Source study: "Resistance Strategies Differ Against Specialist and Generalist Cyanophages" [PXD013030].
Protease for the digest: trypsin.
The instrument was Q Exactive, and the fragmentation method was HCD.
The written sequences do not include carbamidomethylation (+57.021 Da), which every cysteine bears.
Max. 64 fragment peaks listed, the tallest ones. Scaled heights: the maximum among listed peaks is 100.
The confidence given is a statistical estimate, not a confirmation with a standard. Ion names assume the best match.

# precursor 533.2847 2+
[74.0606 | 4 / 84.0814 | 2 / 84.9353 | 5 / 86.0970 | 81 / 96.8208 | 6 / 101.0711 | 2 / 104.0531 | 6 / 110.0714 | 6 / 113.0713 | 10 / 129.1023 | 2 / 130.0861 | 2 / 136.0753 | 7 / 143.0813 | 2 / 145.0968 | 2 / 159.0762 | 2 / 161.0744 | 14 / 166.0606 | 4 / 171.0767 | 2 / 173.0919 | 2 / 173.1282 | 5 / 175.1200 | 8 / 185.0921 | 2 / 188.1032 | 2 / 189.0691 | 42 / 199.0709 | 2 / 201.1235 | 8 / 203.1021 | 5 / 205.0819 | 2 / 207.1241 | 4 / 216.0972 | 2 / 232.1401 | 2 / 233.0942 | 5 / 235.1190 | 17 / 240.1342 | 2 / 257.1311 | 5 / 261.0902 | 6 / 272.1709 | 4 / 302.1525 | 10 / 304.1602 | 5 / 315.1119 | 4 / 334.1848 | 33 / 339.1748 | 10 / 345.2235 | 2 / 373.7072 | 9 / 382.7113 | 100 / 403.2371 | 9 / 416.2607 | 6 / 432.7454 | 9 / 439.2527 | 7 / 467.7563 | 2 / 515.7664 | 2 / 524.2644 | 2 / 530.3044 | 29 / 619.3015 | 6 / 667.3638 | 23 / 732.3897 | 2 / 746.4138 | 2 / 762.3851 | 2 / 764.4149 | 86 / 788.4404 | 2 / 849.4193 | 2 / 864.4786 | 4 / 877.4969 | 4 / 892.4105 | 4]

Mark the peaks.
y1 (175.1200), y2 (232.1401), y3 (345.2235), y4 (416.2607), y5 (530.3044), y6 (667.3638), y6^2+ (334.1848), y7 (764.4149), y7^2+ (382.7113), y8 (877.4969), y8^2+ (439.2527), b2 (189.0691), b3 (302.1525), a2 (161.0744), int PH-28 (207.1241), int PH (235.1190), Imm-L/I (86.0970), Imm-M (104.0531), Imm-H (110.0714)

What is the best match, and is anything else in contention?
GMLPHNALGR (confident, 99%)